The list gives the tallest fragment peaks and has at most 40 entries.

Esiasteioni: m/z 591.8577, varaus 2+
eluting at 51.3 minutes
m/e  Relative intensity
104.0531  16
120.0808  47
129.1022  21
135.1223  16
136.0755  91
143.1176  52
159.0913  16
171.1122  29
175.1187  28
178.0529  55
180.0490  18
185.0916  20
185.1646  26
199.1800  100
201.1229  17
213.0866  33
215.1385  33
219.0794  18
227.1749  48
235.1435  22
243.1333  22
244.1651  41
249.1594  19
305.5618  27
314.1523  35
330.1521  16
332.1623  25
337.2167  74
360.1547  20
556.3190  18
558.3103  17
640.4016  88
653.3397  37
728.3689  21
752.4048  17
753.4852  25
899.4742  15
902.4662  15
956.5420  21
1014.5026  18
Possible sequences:
#1 LLLETYLPSK[Label:13C(6)] - 55%
Annotated peaks: {"135.1223": "y1-H2O+", "136.0755": "imm(Y)", "199.1800": "a2+", "227.1749": "b2+", "337.2167": "y3+", "956.5420": "y8+"}

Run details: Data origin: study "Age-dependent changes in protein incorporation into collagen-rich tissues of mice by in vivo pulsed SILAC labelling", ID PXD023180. The sample was obtained from Mus musculus. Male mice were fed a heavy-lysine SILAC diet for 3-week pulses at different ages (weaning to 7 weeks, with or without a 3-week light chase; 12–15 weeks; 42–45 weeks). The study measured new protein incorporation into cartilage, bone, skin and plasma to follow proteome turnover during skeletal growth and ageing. Bone/cartilage: DTT/IAA, 4 M GuHCl, trypsin; plasma and cryomilled skin: urea/SDS extraction, methanol/chloroform precipitation, trypsin; C18 SPE. Nano-LC (50 cm EASY-Spray, 60 min gradient) on Orbitrap Fusion Lumos or Q Exactive HF. Experimental condition: treatment: pulsed SILAC heavy lysine diet. Protease: trypsin. Fragmentation was carried out by HCD.